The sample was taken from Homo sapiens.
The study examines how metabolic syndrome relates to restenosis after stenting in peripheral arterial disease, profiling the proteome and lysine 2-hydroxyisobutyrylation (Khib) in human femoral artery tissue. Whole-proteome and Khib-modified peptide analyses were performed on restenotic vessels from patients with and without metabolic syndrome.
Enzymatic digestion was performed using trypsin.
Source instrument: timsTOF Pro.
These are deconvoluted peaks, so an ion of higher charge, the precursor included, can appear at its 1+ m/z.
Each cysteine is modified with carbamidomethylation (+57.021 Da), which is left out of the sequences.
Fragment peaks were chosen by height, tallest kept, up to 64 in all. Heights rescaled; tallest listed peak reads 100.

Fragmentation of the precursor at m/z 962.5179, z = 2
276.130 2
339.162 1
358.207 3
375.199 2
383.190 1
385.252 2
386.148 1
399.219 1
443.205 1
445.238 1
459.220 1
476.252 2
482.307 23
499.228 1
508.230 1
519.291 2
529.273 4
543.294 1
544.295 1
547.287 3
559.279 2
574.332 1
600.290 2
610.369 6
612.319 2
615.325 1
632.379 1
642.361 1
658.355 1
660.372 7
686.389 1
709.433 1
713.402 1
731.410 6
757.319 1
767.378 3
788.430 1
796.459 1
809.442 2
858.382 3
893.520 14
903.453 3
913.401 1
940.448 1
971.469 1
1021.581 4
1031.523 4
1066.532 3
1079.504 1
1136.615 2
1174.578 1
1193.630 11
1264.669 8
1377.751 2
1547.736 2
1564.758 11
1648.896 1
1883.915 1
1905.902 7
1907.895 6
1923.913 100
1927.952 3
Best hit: FQVTALAGDQPSVQPPLR
Assignment confidence: confident
Modified residues: none | Molecular formula: C86H138N24O26 | Theoretical neutral mass: 1923.0214 Da | Error: -0.1 ppm | Share of listed intensity explained: 40% | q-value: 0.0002 | Protein: Filamin-A (FLNA, P21333) | Cleavage: one end was not made by the enzyme
Peak identities: 482.31 -> y4+; 893.52 -> y8+; 1193.63 -> y11+; 1264.67 -> y12+; 660.37 -> b6+; 731.41 -> b7+; 610.37 -> y5+; 1021.58 -> y9+; 529.27 -> b5-H2O+; 1031.52 -> b10+; 903.45 -> b9+; 547.29 -> b5+; 1136.62 -> y10+; 375.20 -> b3+; 1377.75 -> y13+; 476.25 -> b4+; 519.29 -> a5+; 276.13 -> b2+; 385.25 -> y3+; 796.46 -> y7+; 632.38 -> a6+; 713.40 -> b7-H2O+; 642.36 -> b6-H2O+; 1648.90 -> y16+; 709.43 -> y6+; 459.22 -> b4-NH3+; 788.43 -> b8+